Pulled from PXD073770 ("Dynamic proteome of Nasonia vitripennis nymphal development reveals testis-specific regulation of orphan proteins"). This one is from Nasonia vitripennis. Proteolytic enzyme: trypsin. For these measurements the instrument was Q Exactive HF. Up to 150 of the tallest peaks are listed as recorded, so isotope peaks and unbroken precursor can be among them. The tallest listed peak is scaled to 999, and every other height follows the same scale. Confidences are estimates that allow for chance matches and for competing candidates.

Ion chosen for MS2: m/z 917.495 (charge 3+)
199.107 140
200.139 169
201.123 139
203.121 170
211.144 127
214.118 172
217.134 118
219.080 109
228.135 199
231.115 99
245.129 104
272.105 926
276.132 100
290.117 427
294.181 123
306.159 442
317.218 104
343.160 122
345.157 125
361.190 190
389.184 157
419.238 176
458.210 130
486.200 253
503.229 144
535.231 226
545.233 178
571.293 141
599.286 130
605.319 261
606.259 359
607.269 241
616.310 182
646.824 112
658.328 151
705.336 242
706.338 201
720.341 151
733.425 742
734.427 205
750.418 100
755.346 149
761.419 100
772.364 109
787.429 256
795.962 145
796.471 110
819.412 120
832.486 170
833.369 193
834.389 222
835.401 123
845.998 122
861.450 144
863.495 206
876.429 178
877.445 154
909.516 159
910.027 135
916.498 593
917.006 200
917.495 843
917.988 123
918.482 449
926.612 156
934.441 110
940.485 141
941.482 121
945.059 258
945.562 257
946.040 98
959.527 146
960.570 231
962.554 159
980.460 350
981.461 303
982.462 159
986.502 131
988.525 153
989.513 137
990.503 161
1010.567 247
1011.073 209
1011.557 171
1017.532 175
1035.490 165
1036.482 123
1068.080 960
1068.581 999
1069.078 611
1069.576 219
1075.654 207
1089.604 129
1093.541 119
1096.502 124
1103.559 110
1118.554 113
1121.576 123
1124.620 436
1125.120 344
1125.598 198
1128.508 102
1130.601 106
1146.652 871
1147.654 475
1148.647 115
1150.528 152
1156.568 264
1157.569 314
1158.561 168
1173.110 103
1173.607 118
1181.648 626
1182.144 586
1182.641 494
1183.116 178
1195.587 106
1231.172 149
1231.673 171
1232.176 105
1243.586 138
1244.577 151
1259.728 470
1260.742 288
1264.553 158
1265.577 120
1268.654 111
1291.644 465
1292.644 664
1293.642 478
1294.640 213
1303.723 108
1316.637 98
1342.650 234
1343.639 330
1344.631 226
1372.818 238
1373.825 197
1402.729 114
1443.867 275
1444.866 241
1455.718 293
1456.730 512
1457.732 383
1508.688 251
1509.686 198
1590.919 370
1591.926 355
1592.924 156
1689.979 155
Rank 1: ASMVNIDMAQVFALIGEKVPTFAGIK
Chance of being right: 99%
Alternative assignments: none
Calculated mass: 2749.4547 Da; Matched intensity: 46%; Backbone bonds with an ion: 17 of 25; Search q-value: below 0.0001; Neutral mass: 2749.463 Da; Order taken from the database: A1-M3, G16-E17, P20-A23, G24-K26
Identified fragments:
| m/z | ion |
|---|---|
| 272.105 | b_3-H2O |
| 276.132 | internal FAG |
| 290.117 | b_3 |
| 317.218 | y_3 |
| 343.160 | internal NID |
| 345.157 | internal MVN |
| 361.190 | a_4 |
| 389.184 | b_4 |
| 486.200 | b_5-NH3 |
| 503.229 | b_5 |
| 599.286 | b_6-NH3 |
| 616.310 | b_6 |
| 733.425 | y_7 |
| 734.427 | y_7 M+1 |
| 795.962 | y_15(2+) |
| 832.486 | y_8 |
| 909.516 | y_17(2+) |
| 917.495 | p(3+) |
| 945.059 | y_18(2+) |
| 945.562 | y_18(2+) M+1 |
| 960.570 | y_9 |
| 1010.567 | y_19(2+) |
| 1011.073 | y_19(2+) M+1 |
| 1068.080 | y_20(2+) |
| 1068.581 | y_20(2+) M+1 |
| 1069.078 | y_20(2+) M+2 |
| 1069.576 | y_20(2+) M+3 |
| 1124.620 | y_21(2+) |
| 1125.120 | y_21(2+) M+1 |
| 1146.652 | y_11 |
| 1147.654 | y_11 M+1 |
| 1173.110 | b_22-H2O(2+) |
| 1173.607 | b_22-H2O(2+) M+1 |
| 1181.648 | y_22(2+) |
| 1182.144 | y_22(2+) M+1 |
| 1182.641 | y_22(2+) M+2 |
| 1231.172 | y_23(2+) |
| 1231.673 | y_23(2+) M+1 |
| 1232.176 | y_23(2+) M+2 |
| 1259.728 | y_12 |
| 1260.742 | y_12 M+1 |
| 1372.818 | y_13 |
| 1373.825 | y_13 M+1 |
| 1443.867 | y_14 |
| 1444.866 | y_14 M+1 |
| 1590.919 | y_15 |
| 1591.926 | y_15 M+1 |
| 1592.924 | y_15 M+2 |
| 1689.979 | y_16 |